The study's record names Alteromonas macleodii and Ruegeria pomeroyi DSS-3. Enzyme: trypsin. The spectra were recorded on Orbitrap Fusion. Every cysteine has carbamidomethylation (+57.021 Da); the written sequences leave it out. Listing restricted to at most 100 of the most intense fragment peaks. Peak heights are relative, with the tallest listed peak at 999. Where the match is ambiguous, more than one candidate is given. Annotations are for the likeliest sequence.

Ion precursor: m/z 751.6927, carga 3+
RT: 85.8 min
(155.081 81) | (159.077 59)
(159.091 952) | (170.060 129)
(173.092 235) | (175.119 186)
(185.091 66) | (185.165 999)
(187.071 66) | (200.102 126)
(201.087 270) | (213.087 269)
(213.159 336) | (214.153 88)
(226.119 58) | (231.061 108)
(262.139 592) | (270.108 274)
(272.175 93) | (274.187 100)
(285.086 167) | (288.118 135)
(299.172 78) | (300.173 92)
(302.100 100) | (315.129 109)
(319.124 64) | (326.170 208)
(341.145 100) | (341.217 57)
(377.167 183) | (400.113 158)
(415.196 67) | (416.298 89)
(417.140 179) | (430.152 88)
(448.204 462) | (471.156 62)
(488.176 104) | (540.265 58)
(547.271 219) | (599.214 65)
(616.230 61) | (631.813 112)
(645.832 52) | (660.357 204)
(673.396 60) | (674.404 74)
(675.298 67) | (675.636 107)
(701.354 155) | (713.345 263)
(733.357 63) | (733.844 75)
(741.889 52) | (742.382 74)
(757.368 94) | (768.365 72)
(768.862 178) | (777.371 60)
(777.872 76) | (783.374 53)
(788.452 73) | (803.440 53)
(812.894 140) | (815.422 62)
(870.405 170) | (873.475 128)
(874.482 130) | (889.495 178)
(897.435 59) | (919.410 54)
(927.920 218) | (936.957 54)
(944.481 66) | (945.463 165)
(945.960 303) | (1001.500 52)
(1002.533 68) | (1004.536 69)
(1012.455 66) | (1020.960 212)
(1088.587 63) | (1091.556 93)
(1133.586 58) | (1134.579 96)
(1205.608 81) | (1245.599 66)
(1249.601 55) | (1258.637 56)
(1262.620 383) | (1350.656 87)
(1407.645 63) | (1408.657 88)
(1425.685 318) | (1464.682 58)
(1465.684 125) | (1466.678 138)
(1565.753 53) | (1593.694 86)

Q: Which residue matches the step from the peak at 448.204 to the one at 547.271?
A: The match is valine (V): gap 99.067, residue mass 99.068.

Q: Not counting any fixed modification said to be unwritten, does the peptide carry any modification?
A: No, there is none to report.

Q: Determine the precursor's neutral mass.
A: 2252.056 Da, obtained as 3 × (m/z − 1.00728).

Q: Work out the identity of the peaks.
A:
DA-CO internal	159.077
immonium W	159.091
a2	185.165
DA internal	187.071
AQ internal	200.102
b2	213.159
DD internal	231.061
y2	262.139
DDA internal	302.100
DAQ internal	315.129
y3	377.167
LWD internal	415.196
WDD internal	417.140
y4	448.204
WDDA internal	488.176
y5	547.271
y12++	631.813
y6	660.357
y13++	713.345
y14-H2O++	768.365
y14-NH3++	768.862
y14++	777.371
y14++ M+1	777.872
y7	788.452
y15++	812.894
y16++	870.405
y8	889.495
y17-NH3++	919.410
y17++	927.920
y18-NH3++	1012.455
y18++	1020.960
y10	1091.556
y11	1205.608
y12-NH3	1245.599
y12	1262.620
y13-NH3	1408.657
y13	1425.685

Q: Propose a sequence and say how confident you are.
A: VLWDDAQYGNSDTKLVADDK
Confidence: almost certain, 99%

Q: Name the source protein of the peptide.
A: 2-oxoglutarate dehydrogenase E1 component (sucA, Q5LXC7, Ruegeria pomeroyi), residues 841 to 860.

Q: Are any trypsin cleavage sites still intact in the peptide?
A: 1 left uncut: after K14.